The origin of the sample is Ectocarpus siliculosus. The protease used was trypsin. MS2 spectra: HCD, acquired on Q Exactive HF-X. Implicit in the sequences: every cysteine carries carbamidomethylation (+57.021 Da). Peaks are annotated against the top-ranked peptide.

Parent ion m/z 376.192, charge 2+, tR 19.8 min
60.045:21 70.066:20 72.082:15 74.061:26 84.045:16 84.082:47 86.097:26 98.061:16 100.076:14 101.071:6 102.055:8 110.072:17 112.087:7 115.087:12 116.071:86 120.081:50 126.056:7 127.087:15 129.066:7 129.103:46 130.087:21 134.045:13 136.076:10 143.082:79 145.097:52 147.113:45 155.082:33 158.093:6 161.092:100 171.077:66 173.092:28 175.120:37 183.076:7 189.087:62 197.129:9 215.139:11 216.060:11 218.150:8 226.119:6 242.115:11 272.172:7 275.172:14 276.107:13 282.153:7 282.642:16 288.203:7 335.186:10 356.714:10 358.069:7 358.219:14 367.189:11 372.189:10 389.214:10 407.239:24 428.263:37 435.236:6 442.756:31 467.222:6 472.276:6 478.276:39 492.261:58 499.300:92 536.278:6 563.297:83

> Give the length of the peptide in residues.
7 residues in total.

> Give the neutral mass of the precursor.
750.369 Da, from (m/z − 1.00728) × 2.

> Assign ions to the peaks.
161.092	a2
499.300	y5-CH4SO
563.297	y5
171.077	b2-H2O
189.087	b2
492.261	y4
428.263	y4-CH4SO
175.120	y1
86.097	imm(L/I)
74.061	imm(T)
60.045	a1
367.189	p-H2O++
242.115	b3-H2O
288.203	y2
112.087	imm(R-NH3)
282.153	y5++
435.236	y3
158.093	y1-NH3

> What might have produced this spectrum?
STAGM[+15.9949]LR
Reliability: confident

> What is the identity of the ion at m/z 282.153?
m/z 282.153: y5++, the last 5 residues (AGMLR), charge 2+.